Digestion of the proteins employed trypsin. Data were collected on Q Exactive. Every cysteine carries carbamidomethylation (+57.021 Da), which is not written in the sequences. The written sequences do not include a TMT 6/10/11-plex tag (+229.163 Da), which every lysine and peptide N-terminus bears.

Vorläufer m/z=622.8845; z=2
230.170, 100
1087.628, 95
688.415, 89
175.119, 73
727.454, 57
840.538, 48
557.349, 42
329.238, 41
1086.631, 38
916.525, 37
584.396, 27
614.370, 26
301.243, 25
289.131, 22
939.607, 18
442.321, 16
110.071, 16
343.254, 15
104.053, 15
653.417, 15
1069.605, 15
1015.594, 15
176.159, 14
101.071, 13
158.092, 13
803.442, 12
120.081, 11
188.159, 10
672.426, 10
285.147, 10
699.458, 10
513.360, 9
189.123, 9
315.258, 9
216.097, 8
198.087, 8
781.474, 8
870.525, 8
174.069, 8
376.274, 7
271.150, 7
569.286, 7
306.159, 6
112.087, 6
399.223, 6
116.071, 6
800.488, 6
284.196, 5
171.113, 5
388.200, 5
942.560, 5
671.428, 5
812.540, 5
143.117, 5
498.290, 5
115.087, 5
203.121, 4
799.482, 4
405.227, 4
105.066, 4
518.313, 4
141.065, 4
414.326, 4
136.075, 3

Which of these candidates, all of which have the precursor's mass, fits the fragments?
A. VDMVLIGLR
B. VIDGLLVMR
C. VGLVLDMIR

(B)

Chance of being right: 0.99
Interpreted peaks: 104.05: imm. M | 112.09: imm. R-NH3 | 143.12: internal GL-CO | 158.09: y1-NH3 | 171.11: internal GL | 175.12: y1 | 230.17: intact tag | 284.20: internal GLL | 289.13: y2-NH3 | 301.24: a1 | 306.16: y2 | 329.24: b1 | 388.20: y3-NH3 | 399.22: internal IDGL | 405.23: y3 | 414.33: a2 | 442.32: b2 | 518.31: y4 | 557.35: b3 | 614.37: b4 | 688.42: y6 | 699.46: a5 | 727.45: b5 | 803.44: y7 | 812.54: a6 | 840.54: b6 | 916.53: y8 | 939.61: b7